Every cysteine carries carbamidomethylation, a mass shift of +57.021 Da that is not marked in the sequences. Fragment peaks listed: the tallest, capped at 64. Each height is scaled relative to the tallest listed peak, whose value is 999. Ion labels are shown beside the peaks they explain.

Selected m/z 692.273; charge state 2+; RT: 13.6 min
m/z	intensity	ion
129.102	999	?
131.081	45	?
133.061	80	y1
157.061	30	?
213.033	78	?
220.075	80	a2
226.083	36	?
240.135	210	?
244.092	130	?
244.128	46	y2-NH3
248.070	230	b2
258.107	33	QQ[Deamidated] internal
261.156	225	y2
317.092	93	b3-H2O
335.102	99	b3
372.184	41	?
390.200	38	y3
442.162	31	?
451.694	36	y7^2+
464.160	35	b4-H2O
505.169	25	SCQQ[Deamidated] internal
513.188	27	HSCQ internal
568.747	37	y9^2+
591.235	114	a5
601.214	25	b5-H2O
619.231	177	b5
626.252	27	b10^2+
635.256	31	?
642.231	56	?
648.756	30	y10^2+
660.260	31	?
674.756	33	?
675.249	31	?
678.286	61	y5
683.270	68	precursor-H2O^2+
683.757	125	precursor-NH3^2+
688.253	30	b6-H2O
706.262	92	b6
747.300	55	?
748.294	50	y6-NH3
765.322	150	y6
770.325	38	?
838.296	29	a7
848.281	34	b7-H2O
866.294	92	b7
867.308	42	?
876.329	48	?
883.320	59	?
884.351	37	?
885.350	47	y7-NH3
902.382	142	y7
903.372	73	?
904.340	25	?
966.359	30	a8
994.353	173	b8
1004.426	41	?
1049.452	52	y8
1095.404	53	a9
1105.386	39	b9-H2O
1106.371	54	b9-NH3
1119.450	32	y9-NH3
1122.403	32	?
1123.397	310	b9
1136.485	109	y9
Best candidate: SCSFHSCQQ[Deamidated]KN
Chance of being right: 99%
Cleavages seen: 10 of 10
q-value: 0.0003
Observed mass: 1382.531 Da
Residues whose order the peaks leave open: none

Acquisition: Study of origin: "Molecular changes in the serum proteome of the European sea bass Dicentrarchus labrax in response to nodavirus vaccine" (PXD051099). The sample was prepared from Dicentrarchus labrax. The sample: material: blood serum. enzyme=trypsin. The data come from Orbitrap Exploris 480.